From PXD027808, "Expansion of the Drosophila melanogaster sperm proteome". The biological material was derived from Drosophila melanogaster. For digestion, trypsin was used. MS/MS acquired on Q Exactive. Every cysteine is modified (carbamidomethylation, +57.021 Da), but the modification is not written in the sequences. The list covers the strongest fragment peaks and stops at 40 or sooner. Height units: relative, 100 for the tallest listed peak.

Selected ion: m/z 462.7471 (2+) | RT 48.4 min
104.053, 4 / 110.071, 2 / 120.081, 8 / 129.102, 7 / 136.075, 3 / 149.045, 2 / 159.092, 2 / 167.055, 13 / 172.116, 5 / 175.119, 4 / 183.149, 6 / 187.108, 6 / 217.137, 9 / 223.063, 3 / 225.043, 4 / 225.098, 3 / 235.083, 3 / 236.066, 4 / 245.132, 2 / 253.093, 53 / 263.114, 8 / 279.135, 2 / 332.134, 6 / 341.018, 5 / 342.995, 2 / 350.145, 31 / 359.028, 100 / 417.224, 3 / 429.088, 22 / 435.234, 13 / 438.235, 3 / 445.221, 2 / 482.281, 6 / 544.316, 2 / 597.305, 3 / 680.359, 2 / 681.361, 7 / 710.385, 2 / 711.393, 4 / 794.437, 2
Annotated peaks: a2 = 217.137; y1-H2O = 129.102; imm M = 104.053; y3 = 438.235; imm Y = 136.075; y5 = 680.359; b2 = 245.132
Proposed peptide: MLIEYQK (moderate, 70%)